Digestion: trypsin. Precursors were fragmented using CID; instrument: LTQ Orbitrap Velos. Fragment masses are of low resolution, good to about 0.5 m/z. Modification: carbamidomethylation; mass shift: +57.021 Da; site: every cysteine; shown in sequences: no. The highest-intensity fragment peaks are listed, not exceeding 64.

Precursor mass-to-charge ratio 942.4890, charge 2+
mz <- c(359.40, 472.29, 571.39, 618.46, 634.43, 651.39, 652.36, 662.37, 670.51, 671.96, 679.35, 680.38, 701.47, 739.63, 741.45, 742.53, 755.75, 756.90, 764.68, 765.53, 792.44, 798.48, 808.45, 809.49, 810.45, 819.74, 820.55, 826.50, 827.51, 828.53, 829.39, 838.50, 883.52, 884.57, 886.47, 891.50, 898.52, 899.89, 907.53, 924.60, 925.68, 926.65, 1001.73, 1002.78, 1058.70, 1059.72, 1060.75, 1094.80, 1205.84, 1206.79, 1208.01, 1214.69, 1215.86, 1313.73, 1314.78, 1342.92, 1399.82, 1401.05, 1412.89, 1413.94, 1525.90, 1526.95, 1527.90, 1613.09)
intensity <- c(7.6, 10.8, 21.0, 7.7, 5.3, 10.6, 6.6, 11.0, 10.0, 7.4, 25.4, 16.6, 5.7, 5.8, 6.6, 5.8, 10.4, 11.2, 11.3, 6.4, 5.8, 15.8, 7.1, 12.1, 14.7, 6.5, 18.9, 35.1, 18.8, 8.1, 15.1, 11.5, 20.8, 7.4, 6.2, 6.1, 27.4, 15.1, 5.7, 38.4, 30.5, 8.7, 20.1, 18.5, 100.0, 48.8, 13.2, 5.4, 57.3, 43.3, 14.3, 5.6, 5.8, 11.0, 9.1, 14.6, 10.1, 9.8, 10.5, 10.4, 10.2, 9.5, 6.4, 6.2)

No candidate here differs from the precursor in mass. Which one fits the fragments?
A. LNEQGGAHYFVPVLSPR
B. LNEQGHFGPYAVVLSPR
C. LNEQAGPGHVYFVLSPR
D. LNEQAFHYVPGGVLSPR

It is B, LNEQGHFGPYAVVLSPR.

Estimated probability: 99%
Peaks accounted for: 359.40 = y3, 472.29 = y4, 571.39 = y5, 670.51 = y6, 741.45 = y7, 1001.73 = y9, 1058.70 = y10, 1205.84 = y11, 1342.92 = y12, 671.96 = y12^2, 1399.82 = y13, 764.68 = y14^2, 829.39 = y15^2, 679.35 = b6, 826.50 = b7, 883.52 = b8, 1214.69 = b11, 1313.73 = b12, 1412.89 = b13, 1525.90 = b14, 1613.09 = b15, 755.75 = y14-H2O^2, 662.37 = b6-NH3, 808.45 = b7-H2O, 809.49 = b7-NH3, 651.39 = a6, 798.48 = a7, 827.51 = b7 M+1, 884.57 = b8 M+1, 1059.72 = y10 M+1, 1206.79 = y11 M+1, 1314.78 = b12 M+1, 1413.94 = b13 M+1, 1526.95 = b14 M+1